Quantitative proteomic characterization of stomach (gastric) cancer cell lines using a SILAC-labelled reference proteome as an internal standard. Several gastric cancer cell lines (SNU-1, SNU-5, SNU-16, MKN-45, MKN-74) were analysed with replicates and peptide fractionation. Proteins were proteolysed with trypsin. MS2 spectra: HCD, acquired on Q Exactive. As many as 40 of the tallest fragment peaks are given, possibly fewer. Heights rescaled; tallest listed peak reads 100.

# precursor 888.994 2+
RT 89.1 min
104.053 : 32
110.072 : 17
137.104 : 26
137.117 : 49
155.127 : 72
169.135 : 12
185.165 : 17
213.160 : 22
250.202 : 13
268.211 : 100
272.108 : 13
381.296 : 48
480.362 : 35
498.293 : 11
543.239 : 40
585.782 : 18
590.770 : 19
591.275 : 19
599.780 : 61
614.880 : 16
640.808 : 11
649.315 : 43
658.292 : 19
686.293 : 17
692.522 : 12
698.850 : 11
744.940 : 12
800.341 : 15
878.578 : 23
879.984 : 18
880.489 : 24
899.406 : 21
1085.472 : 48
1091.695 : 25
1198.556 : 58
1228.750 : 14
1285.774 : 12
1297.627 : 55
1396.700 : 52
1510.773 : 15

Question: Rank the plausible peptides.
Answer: GTMTTGHNVADLVVILK[+8.0142]
Probability correct: 99%

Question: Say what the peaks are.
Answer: y2 = 268.211 | y1 = 155.127 | b12(2+) = 599.780 | b12 = 1198.556 | b13 = 1297.627 | b14 = 1396.700 | y1-18 = 137.117 | y3 = 381.296 | b11 = 1085.472 | b13(2+) = 649.315 | b11(2+) = 543.239 | y4 = 480.362 | imm. M = 104.053 | y10 = 1091.695 | precursor-17(2+) = 880.489 | y8 = 878.578 | int(LV) = 213.160 | b9 = 899.406 | b12-18(2+) iso1 = 591.275 | b12-18(2+) = 590.770 | precursor-18(2+) = 879.984 | imm. H = 110.072 | int(LV-28) = 185.165 | b7 = 686.293 | y11(2+) = 614.880 | b8 = 800.341 | y11 = 1228.750 | y2-18 = 250.202 | b3-18 = 272.108 | y6 = 692.522 | y12 = 1285.774 | b14(2+) = 698.850 | b13-17(2+) = 640.808